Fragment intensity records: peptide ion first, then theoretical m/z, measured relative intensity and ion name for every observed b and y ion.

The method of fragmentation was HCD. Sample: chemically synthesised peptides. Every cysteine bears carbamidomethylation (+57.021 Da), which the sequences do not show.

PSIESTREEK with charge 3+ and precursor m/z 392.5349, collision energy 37
BEGIN PEAKS
	147.113: 16.1% y1
	185.092: 22.4% b2
	276.155: 7.9% y2
	298.176: 3.0% b3
	331.677: 1.0% y5++
	375.193: 3.4% y6++
	386.203: 1.4% b7++
	405.198: 3.0% y3
	427.219: 1.3% b4
	439.714: 6.5% y7++
	496.256: 2.6% y8++
	539.772: 1.9% y9++
	561.299: 4.2% y4
	662.347: 13.1% y5
	749.379: 65.1% y6
	878.421: 100.0% y7
	991.505: 1.5% y8
END PEAKS

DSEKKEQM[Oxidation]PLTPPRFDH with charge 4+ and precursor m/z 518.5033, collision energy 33
BEGIN PEAKS
	156.077: 100.0% y1
	203.066: 17.1% b2
	271.104: 1.5% y2
	332.109: 1.7% b3
	336.167: 2.8% y5++
	359.174: 2.7% b6++
	360.526: 19.5% y9+++
	384.693: 37.6% y6++
	409.538: 2.5% y10+++
	418.172: 1.5% y3
	423.204: 3.8% b7++
	435.211: 29.3% b11+++
	435.217: 29.3% y7++
	452.224: 4.5% y11+++
	491.759: 9.0% y8++
	496.721: 9.9% b8++
	537.936: 10.0% y13+++
	540.285: 52.8% y9++
	545.248: 1.5% b9++
	574.273: 2.9% y4
	580.635: 14.1% y14+++
	588.299: 4.3% b5
	601.790: 2.6% b10++
	613.803: 3.8% y10++
	623.649: 5.6% y15+++
	639.312: 9.6% b16+++
	652.314: 2.8% b11++
	671.326: 14.9% y5
	717.341: 2.8% b6
	768.379: 45.5% y6
	806.401: 1.6% y13++
	827.417: 1.7% b14++
	845.400: 2.3% b7
	869.426: 18.8% y7
	870.448: 9.1% y14++
	982.510: 3.3% y8
	1079.563: 1.8% y9
END PEAKS

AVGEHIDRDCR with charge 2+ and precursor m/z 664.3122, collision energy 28
BEGIN PEAKS
	175.119: 4.1% y1
	335.150: 100.0% y2
	450.177: 3.7% y3
	486.227: 14.2% y7++
	579.259: 2.6% y9++
	606.278: 16.9% y4
	722.347: 20.5% b7
	993.475: 86.8% b9
	1153.505: 2.5% b10
END PEAKS

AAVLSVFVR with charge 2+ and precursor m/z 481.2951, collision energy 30
BEGIN PEAKS
	143.081: 16.9% b2
	175.119: 10.2% y1
	242.150: 48.5% b3
	274.187: 2.5% y2
	355.234: 3.6% b4
	421.256: 22.1% y3
	442.266: 2.3% b5
	520.324: 31.4% y4
	607.356: 100.0% y5
	720.440: 64.6% y6
	819.509: 20.3% y7
	890.546: 2.2% y8
END PEAKS

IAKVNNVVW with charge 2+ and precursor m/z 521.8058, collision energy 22
BEGIN PEAKS
	185.128: 3.8% b2
	205.097: 81.4% y1
	304.166: 33.8% y2
	313.223: 2.0% b3
	320.692: 4.1% b6++
	370.227: 40.0% b7++
	403.234: 1.4% y3
	412.292: 2.3% b4
	419.761: 15.6% b8++
	517.277: 0.7% y4
	526.335: 1.9% b5
	631.320: 0.7% y5
	640.378: 11.2% b6
	739.446: 57.1% b7
	838.515: 100.0% b8
	858.483: 7.7% y7
	929.520: 4.1% y8
END PEAKS

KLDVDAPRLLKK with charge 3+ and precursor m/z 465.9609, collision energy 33
BEGIN PEAKS
	147.113: 100.0% y1
	242.186: 19.5% b2
	275.208: 25.4% y2
	357.213: 15.9% b3
	377.769: 7.2% y6++
	388.292: 4.2% y3
	413.287: 76.3% y7++
	448.253: 9.0% b8++
	456.282: 7.4% b4
	470.801: 16.7% y8++
	501.376: 3.0% y4
	504.795: 5.9% b9++
	520.335: 41.2% y9++
	561.338: 11.1% b10++
	571.309: 16.3% b5
	577.848: 79.9% y10++
	625.385: 23.7% b11++
	634.390: 78.8% y11++
	642.346: 2.3% b6
	657.477: 2.2% y5
	739.398: 2.0% b7
	754.530: 29.7% y6
	825.567: 21.6% y7
	940.594: 33.7% y8
	1008.584: 38.3% b9
	1039.662: 9.9% y9
	1121.668: 26.9% b10
	1154.689: 9.6% y10
END PEAKS

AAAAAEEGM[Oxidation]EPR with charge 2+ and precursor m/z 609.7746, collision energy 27
BEGIN PEAKS
	143.081: 46.3% b2
	175.119: 1.8% y1
	214.119: 100.0% b3
	272.172: 31.9% y2
	285.156: 76.5% b4
	356.193: 33.4% b5
	367.661: 1.4% y6++
	401.214: 9.6% y3
	432.182: 6.0% y7++
	467.700: 18.9% y8++
	485.235: 14.9% b6
	503.219: 15.7% y9++
	538.737: 26.8% y10++
	548.250: 7.3% y4
	574.256: 4.2% y11++
	605.271: 61.2% y5
	614.278: 7.7% b7
	671.299: 3.0% b8
	734.314: 60.8% y6
	818.335: 2.0% b9
	863.356: 81.2% y7
	934.393: 83.2% y8
	947.378: 3.3% b10
	1005.431: 29.9% y9
	1044.430: 0.1% b11
	1076.468: 12.0% y10
	1147.505: 0.4% y11
END PEAKS

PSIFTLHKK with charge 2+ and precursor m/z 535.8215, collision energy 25
BEGIN PEAKS
	147.113: 30.3% y1
	185.092: 67.3% b2
	275.208: 25.1% y2
	298.176: 31.8% b3
	387.237: 1.2% y6++
	398.721: 1.4% b7++
	412.267: 22.5% y3
	443.779: 29.3% y7++
	445.245: 11.4% b4
	462.769: 38.3% b8++
	487.295: 41.9% y8++
	525.351: 17.5% y4
	546.292: 5.4% b5
	626.398: 42.6% y5
	659.376: 4.3% b6
	773.467: 100.0% y6
	796.435: 20.0% b7
	886.551: 60.6% y7
	924.530: 25.8% b8
	973.583: 61.6% y8
END PEAKS

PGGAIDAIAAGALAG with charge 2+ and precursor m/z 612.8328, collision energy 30
BEGIN PEAKS
	147.076: 38.7% y2
	155.081: 5.6% b2
	260.160: 13.7% y3
	283.140: 16.4% b4
	396.224: 22.6% b5
	459.256: 3.8% y6
	511.251: 21.2% b6
	530.293: 6.0% y7
	582.288: 23.8% b7
	695.372: 33.8% b8
	766.409: 29.2% b9
	837.446: 12.6% b10
	894.468: 74.0% b11
	965.505: 100.0% b12
	1078.589: 7.5% b13
END PEAKS

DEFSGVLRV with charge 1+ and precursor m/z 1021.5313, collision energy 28
BEGIN PEAKS
	245.077: 2.2% b2
	274.187: 1.5% y2
	387.271: 1.2% y3
	392.145: 3.0% b3
	536.199: 6.5% b5
	543.361: 4.0% y5
	630.393: 3.1% y6
	635.267: 16.2% b6
	748.351: 4.5% b7
	777.462: 45.4% y7
	904.452: 18.1% b8
	906.504: 100.0% y8
END PEAKS

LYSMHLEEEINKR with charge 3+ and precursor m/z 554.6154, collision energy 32
BEGIN PEAKS
	175.119: 15.3% y1
	209.132: 0.9% y3++
	265.674: 2.2% y4++
	277.155: 11.5% b2
	303.214: 3.5% y2
	330.195: 1.3% y5++
	364.187: 3.8% b3
	394.717: 1.3% y6++
	417.257: 11.1% y3
	459.238: 1.3% y7++
	515.780: 5.9% y8++
	530.341: 10.2% y4
	584.309: 70.5% y9++
	632.286: 7.1% b5
	649.830: 16.1% y10++
	659.383: 11.0% y5
	693.346: 100.0% y11++
	745.370: 1.0% b6
	774.877: 72.8% y12++
	788.426: 18.6% y6
	874.413: 1.0% b7
	917.469: 39.5% y7
	1003.455: 1.4% b8
	1030.553: 36.1% y8
	1132.498: 2.2% b9
	1167.612: 6.4% y9
END PEAKS